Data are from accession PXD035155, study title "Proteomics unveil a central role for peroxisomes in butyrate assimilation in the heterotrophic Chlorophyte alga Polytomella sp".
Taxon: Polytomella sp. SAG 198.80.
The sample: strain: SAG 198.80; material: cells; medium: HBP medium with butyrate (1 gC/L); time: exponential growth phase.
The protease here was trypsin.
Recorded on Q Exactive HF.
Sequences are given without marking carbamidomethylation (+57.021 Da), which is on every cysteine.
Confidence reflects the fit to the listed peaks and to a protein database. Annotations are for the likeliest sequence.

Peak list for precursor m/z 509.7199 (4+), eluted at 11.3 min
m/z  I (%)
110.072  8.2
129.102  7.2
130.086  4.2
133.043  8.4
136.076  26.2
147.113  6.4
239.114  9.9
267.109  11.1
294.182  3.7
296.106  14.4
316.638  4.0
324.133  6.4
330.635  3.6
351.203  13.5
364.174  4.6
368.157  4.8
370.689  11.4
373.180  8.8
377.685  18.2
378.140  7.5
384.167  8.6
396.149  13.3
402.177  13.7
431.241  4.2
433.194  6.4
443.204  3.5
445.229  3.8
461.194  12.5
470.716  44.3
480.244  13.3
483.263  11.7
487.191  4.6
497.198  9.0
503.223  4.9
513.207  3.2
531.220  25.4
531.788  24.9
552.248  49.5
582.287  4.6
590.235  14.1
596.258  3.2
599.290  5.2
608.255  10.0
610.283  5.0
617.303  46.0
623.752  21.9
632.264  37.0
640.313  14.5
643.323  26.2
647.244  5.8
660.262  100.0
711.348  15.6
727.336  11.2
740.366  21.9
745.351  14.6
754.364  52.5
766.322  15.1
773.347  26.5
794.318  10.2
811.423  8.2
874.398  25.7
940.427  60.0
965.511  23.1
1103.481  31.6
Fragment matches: 110.072 (imm(H)), 129.102 (y(1)-H2O), 130.086 (y(1)-NH3), 133.043 (imm(C(cam))), 136.076 (imm(Y)), 147.113 (y(1)), 239.114 (internal-TH), 267.109 (internal-HE), 294.182 (y(2)), 324.133 (internal-GEH), 330.635 (b(5)++), 351.203 (y(3)), 368.157 (internal-THE), 377.685 (y(6)++), 378.140 (internal-HEE-H2O), 384.167 (b(3)-H2O), 396.149 (internal-HEE), 402.177 (b(3)), 470.716 (y(8)++), 480.244 (y(4)), 487.191 (internal-YGEH), 497.198 (internal-THEE), 503.223 (a(4)), 513.207 (b(4)-H2O), 531.220 (b(4)), 552.248 (y(9)++), 599.290 (y(5)-H2O), 617.303 (y(5)), 623.752 (y(10)-NH3++), 632.264 (y(10)++), 660.262 (b(5)), 745.351 (a(6)), 754.364 (y(6)), 773.347 (b(6)), 940.427 (y(8)), 1103.481 (y(9))
ID: YTHEEICYGEHHEGFK 99%
Modified residues: only the fixed ones; Molecular formula: C90H122N24O29S; Calculated mass: 2034.8530 Da; Matched intensity: 69%; Measured neutral mass: 2034.850 Da